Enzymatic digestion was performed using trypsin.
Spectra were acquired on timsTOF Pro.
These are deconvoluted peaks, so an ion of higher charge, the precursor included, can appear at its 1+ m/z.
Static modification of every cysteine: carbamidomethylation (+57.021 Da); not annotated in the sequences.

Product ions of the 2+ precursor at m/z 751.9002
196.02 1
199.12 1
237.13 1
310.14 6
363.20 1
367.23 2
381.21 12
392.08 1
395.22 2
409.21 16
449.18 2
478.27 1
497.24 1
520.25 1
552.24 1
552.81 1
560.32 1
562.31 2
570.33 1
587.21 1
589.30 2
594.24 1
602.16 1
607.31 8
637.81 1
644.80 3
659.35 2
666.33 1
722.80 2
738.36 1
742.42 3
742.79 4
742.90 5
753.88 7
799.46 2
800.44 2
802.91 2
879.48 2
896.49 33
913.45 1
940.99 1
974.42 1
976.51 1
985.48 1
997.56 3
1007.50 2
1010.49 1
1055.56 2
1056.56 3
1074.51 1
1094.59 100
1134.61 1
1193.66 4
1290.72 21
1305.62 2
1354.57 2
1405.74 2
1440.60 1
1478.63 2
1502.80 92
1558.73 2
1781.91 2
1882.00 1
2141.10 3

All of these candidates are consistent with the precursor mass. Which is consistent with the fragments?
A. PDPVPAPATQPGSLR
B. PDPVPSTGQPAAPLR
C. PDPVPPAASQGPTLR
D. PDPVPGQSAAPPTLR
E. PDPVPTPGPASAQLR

The peptide is PDPVPTPGPASAQLR (E). Totals of matched b and y ions: 7 for A, 7 for B, 7 for C, 7 for D and 11 for E.

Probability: 0.99
Annotated peaks:
  310.14 b3
  363.20 y7-17^2
  381.21 a4
  409.21 b4
  589.30 b6-18
  607.31 b6
  742.42 y7
  742.90 prec-18^2
  799.46 y8
  879.48 y9-17
  896.49 y9
  997.56 y10
  1094.59 y11
  1193.66 y12
  1290.72 y13
  1405.74 y14
  1502.80 prec